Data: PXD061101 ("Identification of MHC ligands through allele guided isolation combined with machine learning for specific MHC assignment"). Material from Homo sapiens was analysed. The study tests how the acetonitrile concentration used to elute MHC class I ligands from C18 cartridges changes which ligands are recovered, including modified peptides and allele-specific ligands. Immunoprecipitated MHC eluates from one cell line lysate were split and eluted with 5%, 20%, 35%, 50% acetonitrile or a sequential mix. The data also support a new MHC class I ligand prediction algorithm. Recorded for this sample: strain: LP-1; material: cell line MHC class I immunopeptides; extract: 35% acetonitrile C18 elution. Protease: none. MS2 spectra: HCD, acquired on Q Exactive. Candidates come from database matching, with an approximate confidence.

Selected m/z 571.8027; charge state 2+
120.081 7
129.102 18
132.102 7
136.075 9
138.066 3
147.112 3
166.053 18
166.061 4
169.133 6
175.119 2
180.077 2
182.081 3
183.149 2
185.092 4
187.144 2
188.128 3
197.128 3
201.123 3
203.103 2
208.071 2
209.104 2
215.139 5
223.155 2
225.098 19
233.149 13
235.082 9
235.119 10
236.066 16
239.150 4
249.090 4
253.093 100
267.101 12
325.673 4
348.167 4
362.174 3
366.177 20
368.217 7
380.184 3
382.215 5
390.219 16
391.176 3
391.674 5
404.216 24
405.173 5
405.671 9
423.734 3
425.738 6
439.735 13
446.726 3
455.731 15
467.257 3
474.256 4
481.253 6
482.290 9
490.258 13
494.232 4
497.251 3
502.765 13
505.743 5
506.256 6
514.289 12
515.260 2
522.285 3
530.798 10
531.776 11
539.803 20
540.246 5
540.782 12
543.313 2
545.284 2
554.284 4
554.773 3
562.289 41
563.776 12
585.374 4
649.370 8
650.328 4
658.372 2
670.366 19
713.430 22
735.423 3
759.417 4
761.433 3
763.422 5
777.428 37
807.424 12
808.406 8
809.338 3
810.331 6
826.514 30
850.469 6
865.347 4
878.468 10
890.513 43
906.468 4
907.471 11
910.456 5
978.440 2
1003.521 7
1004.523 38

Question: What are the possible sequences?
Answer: {"DHIQRIM(ox)TL": "confident, 99%"}

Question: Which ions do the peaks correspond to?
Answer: [(132.102, "y1+"), (215.139, "y2-H2O+"), (225.098, "a2+"), (233.149, "y2+"), (235.082, "b2-H2O+"), (253.093, "b2+"), (325.673, "b5++"), (348.167, "b3-H2O+"), (362.174, "y3-H2O+"), (366.177, "b3+"), (380.184, "y3+"), (382.215, "b6++"), (446.726, "b7-H2O++"), (455.731, "b7++"), (482.290, "y8-CH4SO++"), (494.232, "b4+"), (497.251, "b8-H2O++"), (506.256, "b8++"), (514.289, "y8++"), (539.803, "precursor-CH4SO++"), (545.284, "internal QRIM(ox)"), (585.374, "y5-CH4SO+"), (649.370, "y5+"), (713.430, "y6-CH4SO+"), (735.423, "a6+"), (759.417, "y6-H2O+"), (763.422, "b6+"), (777.428, "y6+"), (826.514, "y7-CH4SO+"), (890.513, "y7+"), (910.456, "b7+")]